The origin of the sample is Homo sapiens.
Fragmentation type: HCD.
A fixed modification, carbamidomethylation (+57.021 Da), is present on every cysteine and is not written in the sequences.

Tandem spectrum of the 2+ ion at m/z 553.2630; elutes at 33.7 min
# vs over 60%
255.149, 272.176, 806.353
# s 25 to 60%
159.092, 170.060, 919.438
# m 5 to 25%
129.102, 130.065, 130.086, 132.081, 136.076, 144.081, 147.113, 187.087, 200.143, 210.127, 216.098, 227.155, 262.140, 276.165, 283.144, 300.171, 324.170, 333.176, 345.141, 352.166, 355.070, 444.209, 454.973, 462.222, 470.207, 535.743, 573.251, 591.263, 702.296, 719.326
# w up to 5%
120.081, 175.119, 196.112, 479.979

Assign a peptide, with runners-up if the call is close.
WLSQEEADK [0.99]

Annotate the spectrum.
- y_1-H2O, 129.102
- y_1-NH3, 130.086
- y_1, 147.113
- imm W, 159.092
- int SQ, 216.098
- y_2, 262.140
- a_2, 272.176
- b_2, 300.171
- y_3, 333.176
- int SQE, 345.141
- y_4-H2O, 444.209
- y_4, 462.222
- y_5-H2O, 573.251
- y_5, 591.263
- y_6-NH3, 702.296
- y_6, 719.326
- y_7, 806.353
- y_8, 919.438

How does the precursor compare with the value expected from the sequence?
Theory gives m/z 553.2617; the error is then +2.4 ppm.